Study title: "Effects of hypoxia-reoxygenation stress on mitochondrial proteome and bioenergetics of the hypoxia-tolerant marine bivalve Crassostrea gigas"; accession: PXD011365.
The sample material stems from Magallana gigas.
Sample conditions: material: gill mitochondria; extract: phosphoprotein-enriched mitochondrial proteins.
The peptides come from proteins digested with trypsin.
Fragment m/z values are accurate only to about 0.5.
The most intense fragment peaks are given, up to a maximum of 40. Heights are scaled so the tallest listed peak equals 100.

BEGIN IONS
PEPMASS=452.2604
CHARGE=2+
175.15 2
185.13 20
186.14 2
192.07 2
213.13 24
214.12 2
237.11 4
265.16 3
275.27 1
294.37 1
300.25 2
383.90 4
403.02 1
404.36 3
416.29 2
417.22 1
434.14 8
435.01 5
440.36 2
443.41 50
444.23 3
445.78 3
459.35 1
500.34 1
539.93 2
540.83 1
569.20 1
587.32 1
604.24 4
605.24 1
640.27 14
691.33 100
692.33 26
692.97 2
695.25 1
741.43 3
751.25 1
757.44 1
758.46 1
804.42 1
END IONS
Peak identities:
404.36 → y3
604.24 → y5
691.33 → y6
213.13 → b2
300.25 → b3
185.13 → a2
443.41 → precursor-H2O^2
605.24 → y5+i
692.33 → y6+i
Proposed sequence: VISSLEQK 99%
Modifications: none | Molecular formula: C39H70N10O14 | Theoretical neutral mass: 902.5073 Da | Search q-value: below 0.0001 | Neutral mass: 902.506 Da | Residues whose order the peaks leave open: V1-I2, S4-L5, E6-K8